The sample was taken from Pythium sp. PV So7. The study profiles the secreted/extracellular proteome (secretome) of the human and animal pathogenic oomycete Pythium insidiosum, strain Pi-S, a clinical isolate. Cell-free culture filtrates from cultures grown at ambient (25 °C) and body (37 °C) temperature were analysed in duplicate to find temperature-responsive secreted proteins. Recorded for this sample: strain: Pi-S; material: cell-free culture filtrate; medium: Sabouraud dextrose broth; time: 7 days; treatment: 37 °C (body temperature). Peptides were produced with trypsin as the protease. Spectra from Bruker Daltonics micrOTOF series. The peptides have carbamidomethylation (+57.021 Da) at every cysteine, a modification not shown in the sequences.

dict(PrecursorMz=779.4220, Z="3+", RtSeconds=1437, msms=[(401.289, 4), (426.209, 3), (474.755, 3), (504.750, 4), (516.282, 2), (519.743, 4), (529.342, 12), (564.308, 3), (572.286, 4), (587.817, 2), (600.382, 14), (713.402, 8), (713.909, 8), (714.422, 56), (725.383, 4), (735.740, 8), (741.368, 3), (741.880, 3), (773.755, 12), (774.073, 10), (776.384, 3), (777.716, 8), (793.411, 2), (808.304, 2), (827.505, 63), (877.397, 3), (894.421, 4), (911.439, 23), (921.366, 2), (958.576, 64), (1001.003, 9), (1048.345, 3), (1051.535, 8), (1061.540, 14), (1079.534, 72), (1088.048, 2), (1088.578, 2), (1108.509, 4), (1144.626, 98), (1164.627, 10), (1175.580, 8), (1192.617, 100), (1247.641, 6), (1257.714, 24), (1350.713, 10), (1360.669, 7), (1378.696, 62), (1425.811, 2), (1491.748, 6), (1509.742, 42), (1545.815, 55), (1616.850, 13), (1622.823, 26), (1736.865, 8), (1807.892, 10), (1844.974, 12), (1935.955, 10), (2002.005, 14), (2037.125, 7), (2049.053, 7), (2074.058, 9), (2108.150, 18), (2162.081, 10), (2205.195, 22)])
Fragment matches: y3 +ILR = 401.29 | y4 +Q = 529.34 | y5 +A = 600.38 | y6 +N = 714.42 | y7 +L = 827.51 | y9 +WM = 1144.63 | y10 +I = 1257.71 | y12 +PA = 1425.81 | y12(2+) = 713.40 | y18 = 2037.13 | y19 +A = 2108.15 | y20 +P = 2205.20 | y20(3+) = 735.74 | b6 = 572.29 | b9 +PNQ = 911.44 | b10(2+) +P = 504.75 | b11 +A = 1079.53 | b12 +I = 1192.62 | b13 +W = 1378.70 | b14 +M = 1509.74 | b15 +L = 1622.82 | b16 +N = 1736.87 | b17 +A = 1807.89 | b18 +Q = 1935.96 | b19 +I = 2049.05 | y9-17(2+) = 564.31 | b9-17 = 894.42 | b11-18 = 1061.54 | b12-17 = 1175.58 | b12-18(2+) = 587.82 | b13-18 = 1360.67 | b14-18 = 1491.75 | a11 = 1051.54 | a12 = 1164.63 | precursor-17(3+) = 773.76 | y12(2+) iso1 = 713.91
Proposed peptide: MPAGSKPNQPAIWMLNAQILR
Probability correct: 0.99
Modified residues: none; Molecular formula: C104H170N30O27S2; Cleavages seen: 15 of 20; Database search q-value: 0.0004; Residues whose order the peaks leave open: G4-K6, P7-Q9, L20-R21